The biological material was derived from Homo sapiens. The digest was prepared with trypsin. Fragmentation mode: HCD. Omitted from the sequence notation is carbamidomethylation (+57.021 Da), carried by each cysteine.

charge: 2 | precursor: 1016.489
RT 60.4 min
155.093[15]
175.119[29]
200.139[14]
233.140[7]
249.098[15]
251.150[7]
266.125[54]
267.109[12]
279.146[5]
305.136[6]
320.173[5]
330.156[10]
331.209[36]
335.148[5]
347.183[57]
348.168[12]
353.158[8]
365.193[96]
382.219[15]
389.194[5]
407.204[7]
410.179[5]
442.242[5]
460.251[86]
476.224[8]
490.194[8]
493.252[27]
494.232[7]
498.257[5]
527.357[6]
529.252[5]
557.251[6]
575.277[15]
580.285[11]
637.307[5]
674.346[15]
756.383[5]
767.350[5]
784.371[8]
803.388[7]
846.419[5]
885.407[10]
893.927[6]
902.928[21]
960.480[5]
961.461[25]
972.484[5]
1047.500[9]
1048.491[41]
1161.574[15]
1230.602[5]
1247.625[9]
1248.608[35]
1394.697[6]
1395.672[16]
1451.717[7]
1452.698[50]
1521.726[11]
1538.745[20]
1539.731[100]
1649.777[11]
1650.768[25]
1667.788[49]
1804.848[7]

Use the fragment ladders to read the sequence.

The precursor has m/z 1016.489 and charge 2+, which gives a neutral mass of 2030.963 Da.

Reading from the C-terminal end, the y series starts at water plus a proton (19.018):
y1 175.119: +156.101 = R
y ion 331.209: +156.090 = perhaps R, or G + V (order unknown)
y ion 460.251: +129.042 = E
y ion 575.277: +115.026 = D
y ion 674.346: +99.069 = V
y ion 803.388: +129.042 = perhaps E
y ion 961.461: +158.073 = perhaps A + S, or G + T (order unknown)
y ion 1048.491: +87.030 = S
y ion 1161.574: +113.083 = L/I
y ion 1248.608: +87.034 = S
y ion 1395.672: +147.064 = F
y ion 1452.698: +57.026 = G
y ion 1539.731: +87.033 = S
y ion 1667.788: +128.057 = Q
y ion 1804.848: +137.060 = H
Whole peptide (MH+) minus the last y ion: 227.12 = perhaps A + R, or L/I + N, or Q + V (order unknown)

With a proton (1.007) as the starting point, the b ladder from the N-terminus reads:
b ion 365.193: +364.186 = an unassigned stretch
b ion 493.252: +128.059 = Q
b ion 580.285: +87.033 = S
b ion 637.307: +57.022 = G
b ion 784.371: +147.064 = F

Sequence with mass gaps: [227.12 Da]HQSGFSLS[158.073 Da][129.042 Da]VDE[156.090 Da]R. I and L are not distinguished.

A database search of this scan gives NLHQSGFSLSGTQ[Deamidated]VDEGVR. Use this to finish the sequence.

227.12 Da is NL, whose residues add up to 227.127.
158.073 Da is GT, whose residues add up to 158.069.
129.042 Da is Q[Deamidated], whose residues add up to 129.043.
156.090 Da is GV, whose residues add up to 156.090.
Peptide mass: 2030.966 Da (calculated).

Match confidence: firm, 99%
Assignments: 1539.731 = y15; 365.193 = b3; 460.251 = y4; 347.183 = b3-H2O; 266.125 = HQ internal; 1452.698 = y14; 1667.788 = y16; 1048.491 = y10; 331.209 = y3; 1248.608 = y12; 175.119 = y1; 493.252 = b4; 1650.768 = y16-NH3; 961.461 = y9; 902.928 = y17^2; 1395.672 = y13; 674.346 = y6; 1161.574 = y11; 575.277 = y5; 200.139 = a2; 348.168 = b3-NH3; 1649.777 = y16-H2O; 580.285 = b5; 1521.726 = y15-H2O; 784.371 = b7; 476.224 = b4-NH3; 353.158 = HQS internal; 1804.848 = y17; 803.388 = y7; 251.150 = LH internal; 893.927 = y17-H2O^2; 767.350 = b7-NH3; 756.383 = a7; 637.307 = b6; 1230.602 = y12-H2O; 442.242 = y4-H2O; 335.148 = HQS-H2O internal; 410.179 = HQSG internal